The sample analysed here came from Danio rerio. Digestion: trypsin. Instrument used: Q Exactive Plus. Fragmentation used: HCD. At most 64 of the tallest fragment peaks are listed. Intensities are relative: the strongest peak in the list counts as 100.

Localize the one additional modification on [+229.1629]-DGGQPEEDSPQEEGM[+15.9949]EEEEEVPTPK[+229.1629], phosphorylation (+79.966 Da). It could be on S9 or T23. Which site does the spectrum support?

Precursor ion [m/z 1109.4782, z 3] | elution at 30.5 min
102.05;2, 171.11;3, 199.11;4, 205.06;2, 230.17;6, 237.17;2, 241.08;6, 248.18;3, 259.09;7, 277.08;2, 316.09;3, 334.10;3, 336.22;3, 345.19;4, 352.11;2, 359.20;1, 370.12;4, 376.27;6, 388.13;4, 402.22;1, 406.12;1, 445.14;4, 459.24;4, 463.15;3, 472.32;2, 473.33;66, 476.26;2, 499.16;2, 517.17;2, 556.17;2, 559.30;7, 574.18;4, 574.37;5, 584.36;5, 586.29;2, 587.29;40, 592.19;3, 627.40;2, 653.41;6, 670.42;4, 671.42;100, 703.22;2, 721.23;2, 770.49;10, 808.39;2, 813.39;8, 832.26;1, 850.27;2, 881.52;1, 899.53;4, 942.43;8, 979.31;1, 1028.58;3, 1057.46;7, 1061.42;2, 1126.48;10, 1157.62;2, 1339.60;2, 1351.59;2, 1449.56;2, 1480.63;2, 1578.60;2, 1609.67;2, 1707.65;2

The modification is located at S9, i.e. [+229.1629]-DGGQPEEDS[+79.9663]PQEEGM[+15.9949]EEEEEVPTPK[+229.1629]. The signal assigned to y3 at 574.37, y4 at 671.42 and y5 at 770.49 is compatible with S9 and not with T23.

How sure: 99%
Fragment ions: 102.05 imm E; 171.11 int PT-CO; 199.11 int PT; 205.06 int GM[+15.9949]; 230.17 tag ion; 237.17 y2(2+); 241.08 int EE-H2O; 259.09 int EE; 277.08 int M[+15.9949]E; 316.09 int EGM[+15.9949]-H2O; 334.10 int EGM[+15.9949]; 336.22 y4(2+); 345.19 b1; 370.12 int EEE-H2O; 376.27 y1; 388.13 int EEE; 402.22 b2; 406.12 int M[+15.9949]EE; 459.24 b3; 463.15 int EEGM[+15.9949]; 473.33 y2; 517.17 int EEEE; 559.30 a4; 574.37 y3; 587.29 b4; 653.41 y4-H2O; 671.42 y4; 770.49 y5; 813.39 b6; 881.52 y6-H2O; 899.53 y6; 942.43 b7; 1028.58 y7; 1057.46 b8; 1126.48 b9-H3PO4; 1157.62 y8; 1351.59 b11-H3PO4; 1449.56 b11; 1480.63 b12-H3PO4; 1578.60 b12; 1609.67 b13-H3PO4; 1707.65 b13